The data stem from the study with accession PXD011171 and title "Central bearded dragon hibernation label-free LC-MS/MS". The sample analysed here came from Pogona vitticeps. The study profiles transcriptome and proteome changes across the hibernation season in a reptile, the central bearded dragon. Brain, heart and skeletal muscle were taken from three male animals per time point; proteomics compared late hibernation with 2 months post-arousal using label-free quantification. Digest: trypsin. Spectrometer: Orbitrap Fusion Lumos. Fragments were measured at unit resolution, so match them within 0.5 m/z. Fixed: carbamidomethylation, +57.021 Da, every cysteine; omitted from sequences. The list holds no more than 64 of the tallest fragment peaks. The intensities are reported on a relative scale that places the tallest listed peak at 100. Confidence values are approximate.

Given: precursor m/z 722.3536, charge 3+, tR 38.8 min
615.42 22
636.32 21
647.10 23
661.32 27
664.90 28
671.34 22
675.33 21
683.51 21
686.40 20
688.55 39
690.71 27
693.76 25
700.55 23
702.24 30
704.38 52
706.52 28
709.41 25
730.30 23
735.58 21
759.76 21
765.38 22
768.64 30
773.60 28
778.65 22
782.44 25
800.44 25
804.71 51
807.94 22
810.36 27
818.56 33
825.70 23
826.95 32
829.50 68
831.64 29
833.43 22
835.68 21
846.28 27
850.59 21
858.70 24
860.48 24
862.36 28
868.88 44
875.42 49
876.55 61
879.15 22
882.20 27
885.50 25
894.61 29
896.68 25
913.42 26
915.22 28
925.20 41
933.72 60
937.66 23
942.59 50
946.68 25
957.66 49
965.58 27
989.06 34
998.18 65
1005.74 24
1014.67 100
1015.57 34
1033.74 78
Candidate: VAEEEAEDFSTKPAPAKMSK - 99%
Formula: C93H149N23O34S
Monoisotopic mass: 2164.0358 Da
Precursor error: +1.5 ppm
Explained intensity: 25%
Bond coverage: 10 of 19
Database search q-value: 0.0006
Interpreted peaks: 647.10: y12(2+), 661.32: y6, 704.38: y13(2+), 804.71: y15(2+), 829.50: y8, 868.88: y16(2+), 933.72: y17(2+), 957.66: y9, 998.18: y18(2+), 1033.74: y19(2+)